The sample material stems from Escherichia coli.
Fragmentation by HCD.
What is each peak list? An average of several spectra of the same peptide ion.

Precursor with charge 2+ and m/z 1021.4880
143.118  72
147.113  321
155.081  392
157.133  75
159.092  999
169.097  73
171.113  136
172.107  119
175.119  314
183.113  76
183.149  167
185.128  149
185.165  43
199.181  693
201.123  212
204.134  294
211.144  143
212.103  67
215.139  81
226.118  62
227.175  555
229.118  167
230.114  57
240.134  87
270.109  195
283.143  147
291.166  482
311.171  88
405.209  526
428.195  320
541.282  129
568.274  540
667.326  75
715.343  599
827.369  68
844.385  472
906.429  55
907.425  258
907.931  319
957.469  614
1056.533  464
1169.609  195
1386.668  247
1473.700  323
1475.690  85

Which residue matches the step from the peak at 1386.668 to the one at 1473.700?
Difference 87.032, in line with serine (S) (residue mass 87.032).

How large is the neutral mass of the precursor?
It comes to 2040.961 Da, via (m/z − 1.00728) × 2.

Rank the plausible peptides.
IDPGWSGC(+57.02)IVLEFYNSGK - 0.99

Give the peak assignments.
imm. W at 159.092; y8 at 957.469; y6 at 715.343; y5 at 568.274; y4 at 405.209; y3 at 291.166; y7 at 844.385; y9 at 1056.533; internal PG at 155.081; y13 at 1473.700; y1 at 147.113; internal PGWS at 428.195; y16²⁺+i at 907.931; y2 at 204.134; y16²⁺ at 907.425; y12 at 1386.668; a2 at 201.123; internal DPG at 270.109; y10 at 1169.609; b2 at 229.118

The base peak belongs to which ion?
For m/z 159.092, the assignment is imm. W: the immonium ion of tryptophan.

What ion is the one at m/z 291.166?
Ion: y3. m/z: 291.166. Corresponds to the last 3 residues (SGK), charge 1+.

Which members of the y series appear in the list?
y1, y2, y3, y4, y5, y6, y7, y8, y9, y10, y12, y13 and y16.